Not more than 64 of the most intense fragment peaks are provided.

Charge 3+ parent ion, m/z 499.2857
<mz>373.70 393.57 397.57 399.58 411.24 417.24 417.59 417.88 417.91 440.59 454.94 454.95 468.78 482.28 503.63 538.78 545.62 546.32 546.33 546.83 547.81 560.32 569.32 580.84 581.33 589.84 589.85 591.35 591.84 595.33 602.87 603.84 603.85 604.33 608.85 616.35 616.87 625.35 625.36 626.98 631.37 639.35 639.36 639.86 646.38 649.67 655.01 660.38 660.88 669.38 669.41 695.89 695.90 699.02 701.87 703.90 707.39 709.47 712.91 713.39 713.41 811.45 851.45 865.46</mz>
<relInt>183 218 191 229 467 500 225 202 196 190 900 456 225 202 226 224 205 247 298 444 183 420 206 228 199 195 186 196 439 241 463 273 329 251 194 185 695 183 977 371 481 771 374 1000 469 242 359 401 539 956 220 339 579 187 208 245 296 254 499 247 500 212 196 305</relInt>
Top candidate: ASGVGRSHIKNGLLS - 90%
Modifications: none; Molecular formula: C63H110N22O20; Calculated mass: 1494.8267 Da; Precursor error: +5.7 ppm; Share of listed intensity explained: 29%; Organism: Mus musculus; Residues the ladder does not order: G3-V4, G5-I9, K10-L13
Marked peaks: b(13) 2+ isotope 639.86; y(13) 2+ 669.38; b(13) 2+ 639.35; b(14) 2+ 695.90; y(13)-NH3 2+ 660.88; y(14) 2+ isotope 713.41; y(14) 2+ 712.91; y(6) 631.37; y(13)-H2O 2+ 660.38; b(9) 865.46; y(14)-H2O 2+ 703.90; y(11) 2+ 591.35

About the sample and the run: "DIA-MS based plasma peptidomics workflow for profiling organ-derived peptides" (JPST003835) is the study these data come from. Source organism: Mus musculus. Digestion enzyme: none used. Spectra from timsTOF HT.